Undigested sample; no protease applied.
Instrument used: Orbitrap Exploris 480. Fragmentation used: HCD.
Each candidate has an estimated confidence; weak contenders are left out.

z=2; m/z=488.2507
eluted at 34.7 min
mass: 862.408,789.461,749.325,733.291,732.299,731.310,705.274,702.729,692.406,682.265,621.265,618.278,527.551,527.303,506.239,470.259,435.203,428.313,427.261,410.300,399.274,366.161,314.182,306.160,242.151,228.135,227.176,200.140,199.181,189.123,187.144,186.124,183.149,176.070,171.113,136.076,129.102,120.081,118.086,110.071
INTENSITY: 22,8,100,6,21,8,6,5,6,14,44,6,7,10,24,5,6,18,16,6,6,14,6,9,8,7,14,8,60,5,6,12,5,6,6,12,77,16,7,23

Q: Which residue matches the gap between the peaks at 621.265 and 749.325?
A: Spacing 128.060 -> glutamine (Q), residue mass 128.059.

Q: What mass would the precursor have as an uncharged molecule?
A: 974.487 Da, found by subtracting 1.00728 from the m/z and multiplying the difference by 2.

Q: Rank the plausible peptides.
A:
#1 LLQDAERM 99%

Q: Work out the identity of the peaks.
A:
| m/z | ion |
|---|---|
| 306.160 | y2 |
| 435.203 | y3 |
| 506.239 | y4 |
| 621.265 | y5 |
| 749.325 | y6 |
| 862.408 | y7 |
| 227.176 | b2 |
| 470.259 | b4 |
| 731.310 | y6-H2O |
| 732.299 | y6-NH3 |
| 366.161 | y6-H2O 2+ |
| 199.181 | a2 |
| 242.151 | internal-LQ |

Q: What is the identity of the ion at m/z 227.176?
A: The peak at m/z 227.176 belongs to b2, i.e. the first 2 residues (LL), charge 1+.

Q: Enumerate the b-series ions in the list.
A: b2 and b4.

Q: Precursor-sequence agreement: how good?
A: m/z (calc) = 488.2500; error = +1.4 ppm.

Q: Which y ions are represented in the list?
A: y2, y3, y4, y5, y6 and y7.